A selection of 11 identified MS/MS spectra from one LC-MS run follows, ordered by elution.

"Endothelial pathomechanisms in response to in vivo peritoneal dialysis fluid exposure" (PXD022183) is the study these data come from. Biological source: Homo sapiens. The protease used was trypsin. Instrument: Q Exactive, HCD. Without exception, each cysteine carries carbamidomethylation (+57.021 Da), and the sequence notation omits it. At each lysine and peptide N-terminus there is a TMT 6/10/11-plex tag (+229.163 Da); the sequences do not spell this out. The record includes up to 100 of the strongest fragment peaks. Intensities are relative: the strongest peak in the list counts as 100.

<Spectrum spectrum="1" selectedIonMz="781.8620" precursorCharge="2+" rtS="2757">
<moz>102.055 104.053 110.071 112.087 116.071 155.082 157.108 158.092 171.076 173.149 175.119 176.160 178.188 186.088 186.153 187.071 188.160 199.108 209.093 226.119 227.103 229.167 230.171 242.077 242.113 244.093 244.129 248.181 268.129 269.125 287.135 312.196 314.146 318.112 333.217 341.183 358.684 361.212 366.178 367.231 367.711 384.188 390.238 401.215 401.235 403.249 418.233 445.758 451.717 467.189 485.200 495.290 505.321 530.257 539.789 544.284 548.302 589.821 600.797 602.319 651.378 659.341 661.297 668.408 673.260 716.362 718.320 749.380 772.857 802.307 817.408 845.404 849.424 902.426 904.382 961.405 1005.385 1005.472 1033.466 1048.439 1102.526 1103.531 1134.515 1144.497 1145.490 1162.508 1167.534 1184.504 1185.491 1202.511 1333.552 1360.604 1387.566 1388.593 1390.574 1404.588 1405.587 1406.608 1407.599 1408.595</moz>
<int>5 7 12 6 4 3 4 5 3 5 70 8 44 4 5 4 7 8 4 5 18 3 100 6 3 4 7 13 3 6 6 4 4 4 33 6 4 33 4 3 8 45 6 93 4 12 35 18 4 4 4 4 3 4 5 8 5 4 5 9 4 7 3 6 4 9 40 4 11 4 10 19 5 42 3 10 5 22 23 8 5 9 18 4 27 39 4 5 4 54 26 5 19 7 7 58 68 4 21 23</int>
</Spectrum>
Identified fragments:
230.171	intact tag
401.215	y3+
175.119	y1+
1202.511	y12+
384.188	y3-NH3+
902.426	b8+
718.320	y6+
1162.508	b10+
418.233	b2+
333.217	a1+
361.212	b1+
1145.490	y11+
1033.466	b9+
1005.472	a9+
845.404	b7+
1134.515	a10+
227.103	internal EP
772.857	precursor-H2O++
817.408	a7+
961.405	y9+
602.319	b4+
716.362	b6+
1048.439	y10+
199.108	internal EP-CO
104.053	Imm-M
1388.593	b12+
659.341	b5+
287.135	y2-NH3+
390.238	a2+
112.087	Imm-R-NH3
1184.504	y12-H2O+
158.092	y1-NH3+
1360.604	a12+
102.055	Imm-E
485.200	internal PSGGEG
157.108	y1-H2O+
1185.491	y12-NH3+
318.112	internal EGM
1144.497	b10-H2O+
530.257	y4+
187.071	internal GE
209.093	internal EP-H2O
244.093	internal GGE
904.382	y8+
155.082	internal GP
242.113	internal GPS
661.297	y5+
Rank 1: MGPSGGEGMEPER
Probability correct: 0.99
Modifications: only the fixed ones
Monoisotopic mass: 1561.7068 Da
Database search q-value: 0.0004

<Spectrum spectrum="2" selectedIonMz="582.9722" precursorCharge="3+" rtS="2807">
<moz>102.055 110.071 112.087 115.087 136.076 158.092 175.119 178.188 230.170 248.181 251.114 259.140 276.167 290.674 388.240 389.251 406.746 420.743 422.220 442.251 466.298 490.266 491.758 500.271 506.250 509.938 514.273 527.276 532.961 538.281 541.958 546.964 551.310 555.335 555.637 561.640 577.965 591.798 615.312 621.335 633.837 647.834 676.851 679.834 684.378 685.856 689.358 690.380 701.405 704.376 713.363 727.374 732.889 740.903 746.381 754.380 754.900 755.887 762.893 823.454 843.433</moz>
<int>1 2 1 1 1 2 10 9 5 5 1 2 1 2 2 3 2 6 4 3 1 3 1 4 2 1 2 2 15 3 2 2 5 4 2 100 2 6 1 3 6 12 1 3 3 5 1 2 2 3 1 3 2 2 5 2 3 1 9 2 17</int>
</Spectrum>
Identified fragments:
561.640	precursor-CH4SO+++
843.433	y8+
175.119	y1+
685.856	y12++
230.170	intact tag
746.381	y7+
555.335	b3-CH4SO+
422.220	y8++
500.271	y9++
442.251	b2-CH4SO+
684.378	b4-CH4SO+
621.335	y11++
727.374	b11-H2O++
389.251	y3+
679.834	b10++
259.140	y2-NH3+
158.092	y1-NH3+
506.250	b2+
112.087	Imm-R-NH3
689.358	y6+
491.758	y9-NH3++
615.312	b9++
102.055	Imm-E
676.851	y12-H2O++
276.167	y2+
Rank 1: M[+15.9949]ELERPGGNEITR
Probability correct: 0.99
Modifications: oxidation on M1
Monoisotopic mass: 1745.8933 Da
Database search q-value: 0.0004

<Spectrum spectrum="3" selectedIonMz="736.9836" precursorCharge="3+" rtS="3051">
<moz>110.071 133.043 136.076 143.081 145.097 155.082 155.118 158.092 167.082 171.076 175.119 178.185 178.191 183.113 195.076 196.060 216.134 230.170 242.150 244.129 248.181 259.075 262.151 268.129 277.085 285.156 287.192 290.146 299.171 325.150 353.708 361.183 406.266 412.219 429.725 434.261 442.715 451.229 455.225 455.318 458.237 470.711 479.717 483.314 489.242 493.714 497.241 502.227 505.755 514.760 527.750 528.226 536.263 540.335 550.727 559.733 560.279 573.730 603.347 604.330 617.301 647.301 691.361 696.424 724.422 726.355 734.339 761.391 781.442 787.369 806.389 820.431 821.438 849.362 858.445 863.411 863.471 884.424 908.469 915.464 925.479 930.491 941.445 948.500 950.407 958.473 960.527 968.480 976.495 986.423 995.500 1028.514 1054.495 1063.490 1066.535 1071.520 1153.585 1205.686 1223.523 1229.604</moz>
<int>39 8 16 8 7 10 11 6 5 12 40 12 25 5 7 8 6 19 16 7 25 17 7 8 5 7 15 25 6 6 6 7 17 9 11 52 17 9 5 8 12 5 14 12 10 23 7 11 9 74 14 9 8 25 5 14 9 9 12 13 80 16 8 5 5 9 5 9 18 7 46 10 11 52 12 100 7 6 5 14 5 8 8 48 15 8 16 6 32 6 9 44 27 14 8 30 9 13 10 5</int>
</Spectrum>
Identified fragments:
849.362	b5+
175.119	y1+
110.071	Imm-H
290.146	y2+
493.714	b6++
230.170	intact tag
647.301	y5+
950.407	y8+
1063.490	y9+
1223.523	y10+
573.730	b7++
133.043	Imm-C(cam)
986.423	b6+
158.092	y1-NH3+
734.339	b4+
Rank 1: CSQEDHCLTSDLEDDR
Probability correct: 0.99
Modifications: only the fixed ones
Monoisotopic mass: 2207.9262 Da
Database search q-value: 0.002

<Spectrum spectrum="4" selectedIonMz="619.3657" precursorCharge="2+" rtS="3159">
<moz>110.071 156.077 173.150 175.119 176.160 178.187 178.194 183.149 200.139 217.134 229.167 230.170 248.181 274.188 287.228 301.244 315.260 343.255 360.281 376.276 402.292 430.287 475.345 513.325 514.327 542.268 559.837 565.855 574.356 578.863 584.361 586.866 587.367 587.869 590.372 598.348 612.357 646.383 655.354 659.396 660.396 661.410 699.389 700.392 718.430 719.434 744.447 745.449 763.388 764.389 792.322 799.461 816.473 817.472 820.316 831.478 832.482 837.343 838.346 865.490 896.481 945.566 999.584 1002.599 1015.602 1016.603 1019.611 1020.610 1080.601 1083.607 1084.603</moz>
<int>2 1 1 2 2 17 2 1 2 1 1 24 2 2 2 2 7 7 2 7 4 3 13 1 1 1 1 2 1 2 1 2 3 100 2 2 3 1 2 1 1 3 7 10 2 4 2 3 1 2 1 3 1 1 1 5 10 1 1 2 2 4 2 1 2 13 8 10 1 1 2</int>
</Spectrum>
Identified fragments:
230.170	intact tag
475.345	y2+
699.389	b5-CH4SO+
376.276	y1+
343.255	b1+
315.260	a1+
831.478	y6-CH4SO+
402.292	a2+
430.287	b2+
661.410	y4+
587.367	precursor-CH4SO++
744.447	y5-CH4SO+
590.372	y3+
513.325	b3-CH4SO+
763.388	b5+
584.361	b4-CH4SO+
Rank 1: ISM[+15.9949]ADVK
Probability correct: 0.90
Modifications: oxidation on M3
Monoisotopic mass: 1236.7154 Da
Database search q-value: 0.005

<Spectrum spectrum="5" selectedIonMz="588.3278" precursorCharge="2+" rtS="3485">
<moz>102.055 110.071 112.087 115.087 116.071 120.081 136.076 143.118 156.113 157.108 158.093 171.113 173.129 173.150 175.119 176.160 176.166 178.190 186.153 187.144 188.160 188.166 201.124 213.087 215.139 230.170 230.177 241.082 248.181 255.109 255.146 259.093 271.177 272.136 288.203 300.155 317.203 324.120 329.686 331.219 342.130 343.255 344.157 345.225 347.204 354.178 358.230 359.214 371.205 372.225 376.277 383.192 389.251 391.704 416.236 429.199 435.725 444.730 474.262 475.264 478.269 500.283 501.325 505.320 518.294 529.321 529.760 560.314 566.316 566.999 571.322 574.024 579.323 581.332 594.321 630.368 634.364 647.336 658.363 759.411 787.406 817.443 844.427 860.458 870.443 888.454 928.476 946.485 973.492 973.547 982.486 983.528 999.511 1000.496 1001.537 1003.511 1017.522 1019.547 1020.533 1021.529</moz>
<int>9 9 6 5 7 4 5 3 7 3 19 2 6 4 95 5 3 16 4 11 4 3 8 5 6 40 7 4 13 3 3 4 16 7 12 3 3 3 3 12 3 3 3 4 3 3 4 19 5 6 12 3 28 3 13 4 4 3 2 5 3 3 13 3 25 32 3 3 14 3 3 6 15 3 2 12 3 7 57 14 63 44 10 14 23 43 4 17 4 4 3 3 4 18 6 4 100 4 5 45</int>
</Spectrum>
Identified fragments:
175.119	y1+
787.406	b5+
658.363	b4+
817.443	y7+
888.454	b6+
230.170	intact tag
529.321	b3+
389.251	y3+
518.294	y4+
870.443	b6-H2O+
158.093	y1-NH3+
359.214	b1+
271.177	y2-NH3+
579.323	precursor-H2O++
860.458	a6+
759.411	a5+
416.236	b2+
501.325	a3+
288.203	y2+
630.368	a4+
331.219	a1+
187.144	internal TL-CO
102.055	Imm-E
647.336	y5+
215.139	internal TL
112.087	Imm-R-NH3
1001.537	b7+
372.225	y3-NH3+
259.093	internal EE
241.082	internal EE-H2O
973.547	a7+
429.199	internal GLEE
500.283	y4-H2O+
157.108	y1-H2O+
300.155	internal GLE
983.528	b7-H2O+
143.118	internal GL-CO
171.113	internal GL
Rank 1: EGLEETLR
Probability correct: 0.99
Modifications: only the fixed ones
Monoisotopic mass: 1174.6397 Da
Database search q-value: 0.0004

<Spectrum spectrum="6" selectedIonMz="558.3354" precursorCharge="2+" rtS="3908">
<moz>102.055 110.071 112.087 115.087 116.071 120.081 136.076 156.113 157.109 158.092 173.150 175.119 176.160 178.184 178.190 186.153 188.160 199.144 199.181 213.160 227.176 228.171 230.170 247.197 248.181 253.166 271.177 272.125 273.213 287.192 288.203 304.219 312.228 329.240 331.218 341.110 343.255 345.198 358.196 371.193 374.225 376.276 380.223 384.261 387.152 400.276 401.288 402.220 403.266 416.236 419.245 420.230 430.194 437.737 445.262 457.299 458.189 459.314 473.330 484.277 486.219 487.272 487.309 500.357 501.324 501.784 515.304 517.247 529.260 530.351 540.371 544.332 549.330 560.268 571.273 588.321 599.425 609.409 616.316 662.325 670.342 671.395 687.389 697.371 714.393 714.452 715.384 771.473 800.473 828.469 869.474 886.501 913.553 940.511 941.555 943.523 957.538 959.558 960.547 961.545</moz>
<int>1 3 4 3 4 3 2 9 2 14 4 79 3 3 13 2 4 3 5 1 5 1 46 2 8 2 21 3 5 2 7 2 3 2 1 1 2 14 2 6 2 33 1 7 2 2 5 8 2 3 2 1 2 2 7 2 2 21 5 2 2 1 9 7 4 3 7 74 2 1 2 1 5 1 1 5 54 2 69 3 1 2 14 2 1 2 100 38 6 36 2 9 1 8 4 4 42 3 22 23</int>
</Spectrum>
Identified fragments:
715.384	b5+
175.119	y1+
517.247	b3+
616.316	b4+
599.425	y5+
230.170	intact tag
771.473	y7+
828.469	b6+
271.177	y2-NH3+
687.389	a5+
345.198	b1+
158.092	y1-NH3+
402.220	b2+
384.261	y3-NH3+
288.203	y2+
500.357	y4+
800.473	a6+
371.193	internal GDVV
549.330	precursor-H2O++
401.288	y3+
588.321	a4+
227.176	internal IL
199.181	internal IL-CO
941.555	b7+
112.087	Imm-R-NH3
272.125	internal GDV
312.228	internal VVI
199.144	internal VV
714.452	y6+
157.109	y1-H2O+
697.371	b5-H2O+
374.225	a2+
913.553	a7+
213.160	internal VI
Rank 1: DGDVVILR
Probability correct: 0.99
Modifications: only the fixed ones
Monoisotopic mass: 1114.6549 Da
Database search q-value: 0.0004

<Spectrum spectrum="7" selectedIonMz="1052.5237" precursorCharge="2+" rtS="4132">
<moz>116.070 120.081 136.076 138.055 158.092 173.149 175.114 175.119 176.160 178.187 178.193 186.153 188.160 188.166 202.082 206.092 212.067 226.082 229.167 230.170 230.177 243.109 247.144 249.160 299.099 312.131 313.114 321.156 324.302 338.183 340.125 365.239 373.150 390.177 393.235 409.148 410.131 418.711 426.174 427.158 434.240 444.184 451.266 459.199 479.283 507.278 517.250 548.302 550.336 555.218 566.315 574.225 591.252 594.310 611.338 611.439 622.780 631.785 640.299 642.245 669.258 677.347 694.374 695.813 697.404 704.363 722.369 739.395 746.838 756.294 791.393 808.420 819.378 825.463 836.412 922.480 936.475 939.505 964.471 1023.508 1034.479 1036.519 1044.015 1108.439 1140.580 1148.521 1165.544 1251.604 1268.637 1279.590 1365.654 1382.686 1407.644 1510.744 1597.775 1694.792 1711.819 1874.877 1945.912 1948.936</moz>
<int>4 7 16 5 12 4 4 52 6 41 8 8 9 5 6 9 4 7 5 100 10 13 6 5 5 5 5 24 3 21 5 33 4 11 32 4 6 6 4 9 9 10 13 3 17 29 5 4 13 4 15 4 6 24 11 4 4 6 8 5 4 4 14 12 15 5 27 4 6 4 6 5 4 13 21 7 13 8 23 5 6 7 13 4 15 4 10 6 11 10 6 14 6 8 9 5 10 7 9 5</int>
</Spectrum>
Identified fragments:
230.170	intact tag
175.119	y1+
365.239	a1+
393.235	b1+
507.278	b2+
722.369	b4+
321.156	y2-NH3+
594.310	b3+
964.471	b6+
836.412	b5+
338.183	y2+
479.283	a2+
136.076	Imm-Y
1140.580	y9+
566.315	a3+
697.404	y5+
1382.686	y11+
694.374	a4+
243.109	internal QN
451.266	y3+
936.475	a6+
825.463	y6+
550.336	y4+
1044.015	precursor-NH3++
158.092	y1-NH3+
1268.637	y10+
390.177	internal NQF
444.184	internal NSQN
1711.819	y14+
1165.544	b8+
1279.590	b9+
1597.775	y13+
434.240	y3-NH3+
1510.744	y12+
939.505	y7+
1036.519	y8-NH3+
922.480	y7-NH3+
120.081	Imm-F
1251.604	y10-NH3+
1407.644	b10+
202.082	internal NS
1365.654	y11-NH3+
1034.479	b7-NH3+
247.144	internal FV
704.363	b4-H2O+
808.420	a5+
1694.792	y14-NH3+
1148.521	b8-NH3+
819.378	b5-NH3+
Rank 1: YNSQNQSNNQFVLYR
Probability correct: 0.99
Modifications: only the fixed ones
Monoisotopic mass: 2103.0337 Da
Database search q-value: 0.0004

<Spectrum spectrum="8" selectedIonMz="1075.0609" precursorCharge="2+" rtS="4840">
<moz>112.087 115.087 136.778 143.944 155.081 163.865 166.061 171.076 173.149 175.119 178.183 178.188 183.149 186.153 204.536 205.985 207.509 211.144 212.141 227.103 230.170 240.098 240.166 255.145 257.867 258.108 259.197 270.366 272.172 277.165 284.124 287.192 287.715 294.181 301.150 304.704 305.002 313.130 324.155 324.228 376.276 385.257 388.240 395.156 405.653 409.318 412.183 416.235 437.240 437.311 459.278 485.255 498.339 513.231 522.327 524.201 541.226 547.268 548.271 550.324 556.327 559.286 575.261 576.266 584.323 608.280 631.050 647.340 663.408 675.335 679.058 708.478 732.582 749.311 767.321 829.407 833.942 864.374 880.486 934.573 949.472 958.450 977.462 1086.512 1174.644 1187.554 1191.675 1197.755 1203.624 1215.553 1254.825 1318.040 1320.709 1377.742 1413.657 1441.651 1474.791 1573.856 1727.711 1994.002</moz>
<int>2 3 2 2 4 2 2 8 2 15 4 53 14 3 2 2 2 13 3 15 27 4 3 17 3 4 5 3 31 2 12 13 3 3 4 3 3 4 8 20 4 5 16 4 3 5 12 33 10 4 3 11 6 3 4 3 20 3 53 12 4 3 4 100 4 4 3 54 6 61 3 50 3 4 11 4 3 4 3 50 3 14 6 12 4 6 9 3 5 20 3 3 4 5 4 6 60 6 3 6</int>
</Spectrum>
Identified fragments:
576.266	b3+
675.335	b4+
1474.791	y13+
647.340	a4+
548.271	a3+
708.478	y6+
934.573	y8+
416.235	b2+
272.172	y2+
230.170	intact tag
324.228	internal PIL
541.226	internal PGEQE
1215.553	b9+
255.145	y2-NH3+
388.240	a2+
227.103	internal EP
175.119	y1+
183.149	internal PI-CO
958.450	b7+
287.192	b1+
211.144	internal PI
284.124	internal PGE
1086.512	b8+
550.324	internal PEPIL
412.183	internal PGEQ
437.240	internal PEPI
1191.675	y10+
324.155	internal PEP
663.408	internal PEPILI
1573.856	y14+
1441.651	b11+
1187.554	a9+
498.339	y4+
259.197	a1+
385.257	y3+
1377.742	y12+
1413.657	a11+
1174.644	y10-NH3+
240.098	internal EQ-H2O
829.407	b6+
258.108	internal EQ
1320.709	y11+
437.311	internal PILI
155.081	internal PG
459.278	y8-NH3++
112.087	Imm-R-NH3
Rank 1: GECVPGEQEPEPILIPR
Probability correct: 0.99
Modifications: only the fixed ones
Monoisotopic mass: 2148.1088 Da
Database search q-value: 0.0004

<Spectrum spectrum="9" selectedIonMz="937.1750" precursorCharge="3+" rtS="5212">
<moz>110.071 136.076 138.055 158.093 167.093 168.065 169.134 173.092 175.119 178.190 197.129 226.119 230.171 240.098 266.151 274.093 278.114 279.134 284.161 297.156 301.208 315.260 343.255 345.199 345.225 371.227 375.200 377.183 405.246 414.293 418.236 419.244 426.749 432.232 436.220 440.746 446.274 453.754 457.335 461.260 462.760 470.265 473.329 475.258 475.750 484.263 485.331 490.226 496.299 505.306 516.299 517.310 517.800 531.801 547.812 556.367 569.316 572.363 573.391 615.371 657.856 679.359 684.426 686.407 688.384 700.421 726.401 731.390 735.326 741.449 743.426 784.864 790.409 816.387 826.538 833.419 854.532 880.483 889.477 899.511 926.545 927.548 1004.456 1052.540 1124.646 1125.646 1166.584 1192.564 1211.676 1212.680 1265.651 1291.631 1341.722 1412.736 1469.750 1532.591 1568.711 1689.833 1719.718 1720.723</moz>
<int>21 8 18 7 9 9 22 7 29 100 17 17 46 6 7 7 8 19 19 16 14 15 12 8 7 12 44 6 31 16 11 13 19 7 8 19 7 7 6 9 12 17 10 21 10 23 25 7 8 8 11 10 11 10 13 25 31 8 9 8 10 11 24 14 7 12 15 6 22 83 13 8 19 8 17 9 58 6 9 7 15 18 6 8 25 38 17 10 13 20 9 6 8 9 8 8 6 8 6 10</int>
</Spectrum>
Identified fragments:
741.449	b6+
854.532	b7+
230.171	intact tag
175.119	y1+
1124.646	y11+
556.367	b4+
485.331	b3+
684.426	b5+
284.161	internal PVS
826.538	a7+
297.156	internal PQA
414.293	b2+
926.545	y9+
301.208	b1+
1211.676	y12+
517.310	y5+
345.225	y3+
446.274	y4+
266.151	internal PVS-H2O
158.093	y1-NH3+
457.335	a3+
Rank 1: ALAAQGLPVSCTAESPTPQALATGIR
Probability correct: 0.99
Modifications: only the fixed ones
Monoisotopic mass: 2808.5007 Da
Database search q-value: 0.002

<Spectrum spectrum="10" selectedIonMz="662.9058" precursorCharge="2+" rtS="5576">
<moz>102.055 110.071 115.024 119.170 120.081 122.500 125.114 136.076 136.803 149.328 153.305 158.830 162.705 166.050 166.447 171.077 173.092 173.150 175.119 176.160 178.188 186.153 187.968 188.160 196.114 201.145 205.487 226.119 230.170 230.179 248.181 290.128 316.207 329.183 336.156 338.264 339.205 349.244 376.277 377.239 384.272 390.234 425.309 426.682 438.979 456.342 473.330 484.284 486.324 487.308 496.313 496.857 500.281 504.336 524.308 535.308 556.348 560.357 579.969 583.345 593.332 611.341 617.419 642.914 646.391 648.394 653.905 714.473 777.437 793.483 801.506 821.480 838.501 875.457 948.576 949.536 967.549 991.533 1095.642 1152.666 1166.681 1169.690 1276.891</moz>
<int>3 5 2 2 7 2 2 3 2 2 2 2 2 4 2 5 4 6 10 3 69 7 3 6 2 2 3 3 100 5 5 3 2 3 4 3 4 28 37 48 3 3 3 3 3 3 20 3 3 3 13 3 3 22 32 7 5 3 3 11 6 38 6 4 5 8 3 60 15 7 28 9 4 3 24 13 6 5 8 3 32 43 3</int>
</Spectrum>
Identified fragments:
230.170	intact tag
714.473	y4+
377.239	b1+
611.341	b3+
376.277	y1+
524.308	b2+
349.244	a1+
801.506	y5+
948.576	y6+
504.336	y2+
496.313	a2+
949.536	b6+
583.345	a3+
821.480	b5+
120.081	Imm-F
793.483	a5+
593.332	b3-H2O+
617.419	y3+
339.205	internal PLQ
653.905	precursor-H2O++
486.324	y2-H2O+
487.308	y2-NH3+
Rank 1: FFSPLQK
Probability correct: 0.99
Modifications: only the fixed ones
Monoisotopic mass: 1323.7957 Da
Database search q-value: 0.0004

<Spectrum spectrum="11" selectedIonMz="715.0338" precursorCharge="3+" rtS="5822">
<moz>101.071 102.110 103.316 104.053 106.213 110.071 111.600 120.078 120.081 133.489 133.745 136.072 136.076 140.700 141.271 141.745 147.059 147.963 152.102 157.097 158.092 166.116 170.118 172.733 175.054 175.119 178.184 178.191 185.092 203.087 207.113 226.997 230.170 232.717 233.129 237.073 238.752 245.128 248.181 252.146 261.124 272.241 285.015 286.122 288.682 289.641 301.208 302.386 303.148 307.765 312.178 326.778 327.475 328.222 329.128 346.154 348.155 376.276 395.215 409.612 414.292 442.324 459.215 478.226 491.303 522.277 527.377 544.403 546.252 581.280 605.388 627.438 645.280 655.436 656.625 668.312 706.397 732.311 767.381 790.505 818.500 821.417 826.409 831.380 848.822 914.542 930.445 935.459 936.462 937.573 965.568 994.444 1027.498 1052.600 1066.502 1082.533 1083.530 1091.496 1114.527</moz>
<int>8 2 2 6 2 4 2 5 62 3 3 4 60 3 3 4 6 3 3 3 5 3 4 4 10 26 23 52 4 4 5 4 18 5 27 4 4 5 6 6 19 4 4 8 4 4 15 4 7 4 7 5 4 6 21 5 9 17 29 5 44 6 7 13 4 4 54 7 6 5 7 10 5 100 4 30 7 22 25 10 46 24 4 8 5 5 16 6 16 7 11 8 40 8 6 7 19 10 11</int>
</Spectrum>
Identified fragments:
655.436	b4+
120.081	Imm-F
136.076	Imm-Y
527.377	b3+
818.500	b5+
414.292	b2+
1027.498	y9-CH4SO+
668.312	y6-CH4SO+
395.215	y3-CH4SO+
233.129	internal PY-CO
175.119	y1+
767.381	y7-CH4SO+
732.311	y6+
261.124	internal PY
230.170	intact tag
930.445	y8-CH4SO+
301.208	b1+
1114.527	y10-CH4SO+
965.568	b6+
790.505	a5+
627.438	a4+
1091.496	y9+
348.155	internal SPY
994.444	y8+
1052.600	b7+
831.380	y7+
101.071	Imm-Q
312.178	y2+
459.215	y3+
937.573	a6+
104.053	Imm-M
546.252	y9++
645.280	y5+
581.280	y5-CH4SO+
158.092	y1-NH3+
110.071	Imm-H
185.092	internal SP
157.097	internal SP-CO
Rank 1: ALIQYFSPYVSADM[+15.9949]HR
Probability correct: 0.99
Modifications: oxidation on M14
Monoisotopic mass: 2142.0771 Da
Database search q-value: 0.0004